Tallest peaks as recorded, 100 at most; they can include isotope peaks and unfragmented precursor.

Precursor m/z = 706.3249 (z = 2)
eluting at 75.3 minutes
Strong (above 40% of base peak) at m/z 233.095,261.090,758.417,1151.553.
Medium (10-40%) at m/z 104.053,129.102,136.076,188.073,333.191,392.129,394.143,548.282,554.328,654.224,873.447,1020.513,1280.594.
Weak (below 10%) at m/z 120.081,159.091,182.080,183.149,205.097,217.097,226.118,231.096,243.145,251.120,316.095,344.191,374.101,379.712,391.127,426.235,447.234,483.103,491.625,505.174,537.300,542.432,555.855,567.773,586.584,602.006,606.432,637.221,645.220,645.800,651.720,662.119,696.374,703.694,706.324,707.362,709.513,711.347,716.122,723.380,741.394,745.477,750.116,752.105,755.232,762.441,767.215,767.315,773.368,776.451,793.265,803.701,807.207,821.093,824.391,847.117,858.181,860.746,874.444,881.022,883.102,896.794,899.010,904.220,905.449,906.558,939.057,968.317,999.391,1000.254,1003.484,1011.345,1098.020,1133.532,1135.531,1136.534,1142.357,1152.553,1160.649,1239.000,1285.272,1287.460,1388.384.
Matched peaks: {"104.05": "imm M", "120.08": "imm F", "159.09": "imm W", "205.10": "y1", "233.10": "a2", "243.15": "int(NK)", "261.09": "b2", "333.19": "y2", "344.19": "int(TNK)", "379.71": "y6^2", "392.13": "b3", "394.14": "int(MFD)", "426.24": "int(PLTN)", "447.23": "y3", "548.28": "y4", "554.33": "int(PLTNK)", "567.77": "y9-NH3^2", "654.22": "b5", "706.32": "precursor^2", "741.39": "y6-NH3", "758.42": "y6", "873.45": "y7", "874.44": "y7+i", "1003.48": "y8-NH3", "1020.51": "y8", "1133.53": "y9-H2O", "1151.55": "y9", "1152.55": "y9+i", "1280.59": "y10"}
Rank 1: MEMFDPLTNKW 99%
PTMs: none | Monoisotopic mass: 1410.6312 Da | Precursor mass error: +2.9 ppm | Backbone bonds with an ion: 9 of 10 | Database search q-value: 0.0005 | Protein match: Kelch-like protein 8 (KLHL8, Q9P2G9) | Position in protein: 383-393 | Organism: Homo sapiens | Neutral mass: 1410.635 Da | Order taken from the database: P6-L7

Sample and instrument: The material is from Homo sapiens. Recorded for this sample: strain: C8166; material: T cell line cells; treatment: uninfected; extract: HLA class I-bound peptides (W6/32 immunoprecipitation). These peptides were analyzed without prior protease digestion. Analysis was carried out on Orbitrap Fusion Lumos.